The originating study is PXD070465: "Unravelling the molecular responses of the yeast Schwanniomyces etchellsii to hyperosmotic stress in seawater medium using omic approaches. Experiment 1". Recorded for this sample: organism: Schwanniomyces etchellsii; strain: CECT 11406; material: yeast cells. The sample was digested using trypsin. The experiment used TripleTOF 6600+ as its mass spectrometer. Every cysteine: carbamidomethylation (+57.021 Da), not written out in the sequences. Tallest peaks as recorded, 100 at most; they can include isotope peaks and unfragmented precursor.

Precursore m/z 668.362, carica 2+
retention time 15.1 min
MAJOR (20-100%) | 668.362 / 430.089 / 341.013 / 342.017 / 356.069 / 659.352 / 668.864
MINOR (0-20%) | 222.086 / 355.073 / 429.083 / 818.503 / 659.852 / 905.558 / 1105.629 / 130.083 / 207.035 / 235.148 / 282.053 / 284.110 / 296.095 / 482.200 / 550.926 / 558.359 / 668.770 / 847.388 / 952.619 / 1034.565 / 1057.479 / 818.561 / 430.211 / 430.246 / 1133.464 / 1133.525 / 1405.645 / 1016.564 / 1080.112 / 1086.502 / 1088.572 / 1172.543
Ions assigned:
- 558.359: y5
- 818.503: y7 +FL
- 905.558: y8 +S
- 1105.629: y10 +AE
- 1016.564: y9-18
- 847.388: b8-18
- 659.352: prec-18^2
- 668.362: prec^2
- 659.852: prec-18^2 13C
- 668.864: prec^2 13C
Best candidate: ETAESFLSKPVK
Match probability: 90%
Mods: none
Calculated monoisotopic mass: 1334.7082 Da
Matched intensity: 38%
Backbone bonds with an ion: 4 of 11
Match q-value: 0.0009
Observed mass: 1334.709 Da